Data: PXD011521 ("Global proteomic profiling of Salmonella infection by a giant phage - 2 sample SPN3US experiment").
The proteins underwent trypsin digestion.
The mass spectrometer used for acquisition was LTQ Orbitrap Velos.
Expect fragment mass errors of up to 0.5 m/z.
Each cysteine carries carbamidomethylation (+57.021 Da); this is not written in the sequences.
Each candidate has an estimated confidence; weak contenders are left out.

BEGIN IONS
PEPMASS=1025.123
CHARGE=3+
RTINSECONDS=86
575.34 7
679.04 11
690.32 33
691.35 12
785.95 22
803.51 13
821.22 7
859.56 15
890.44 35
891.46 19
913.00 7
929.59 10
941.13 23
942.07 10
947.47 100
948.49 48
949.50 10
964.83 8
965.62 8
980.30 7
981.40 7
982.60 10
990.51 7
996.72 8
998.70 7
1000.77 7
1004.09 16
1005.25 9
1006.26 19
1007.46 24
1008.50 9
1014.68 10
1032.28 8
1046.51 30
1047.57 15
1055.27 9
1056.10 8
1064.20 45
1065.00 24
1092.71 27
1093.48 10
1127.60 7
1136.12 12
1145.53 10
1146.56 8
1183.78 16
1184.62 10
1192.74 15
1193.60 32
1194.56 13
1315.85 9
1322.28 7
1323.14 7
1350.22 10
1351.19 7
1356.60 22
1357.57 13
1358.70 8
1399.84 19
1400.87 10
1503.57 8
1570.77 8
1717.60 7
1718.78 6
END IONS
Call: GIMEGEYDHLPEQAFYM(ox)VGSIDEAVEK
Confidence: secure
Alternative assignments: none found
Modifications: oxidation on M17
Elemental formula: C135H201N31O47S2
Theoretical neutral mass: 3072.3733 Da
Explained intensity: 71%
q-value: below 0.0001
Observed mass: 3072.347 Da
Order not fixed by the main ion series: G1-E4, G5-H9, P11-A14, E23-A24, E26-K27
Peak assignments: 947.47 = y_9; 948.49 = y_9 iso1; 1064.20 = b_18 2+; 890.44 = y_8; 690.32 = y_6; 1193.60 = y_11; 1046.51 = y_10; 1092.71 = b_19 2+; 941.13 = b_16 2+; 1356.60 = y_12; 785.95 = b_14 2+; 1006.26 = y_26 3+ or b_17-NH3 2+; 1399.84 = b_25 2+; 891.46 = y_8 iso1; 859.56 = b_15 2+; 1047.57 = y_10 iso1; 1192.74 = b_21 2+; 1357.57 = y_12 iso1; 803.51 = y_7; 1194.56 = y_11 iso1; 691.35 = y_6 iso1; 1136.12 = b_20 2+; 679.04 = y_12 2+; 1145.53 = b_10; 1014.68 = b_17 2+; 1350.22 = b_24 2+; 964.83 = y_17 2+; 1503.57 = y_13; 1146.56 = b_10 iso1; 1570.77 = b_14; 1032.28 = b_9; 1717.60 = b_15; 575.34 = y_5; 1322.28 = y_23 2+; 1718.78 = b_15 iso1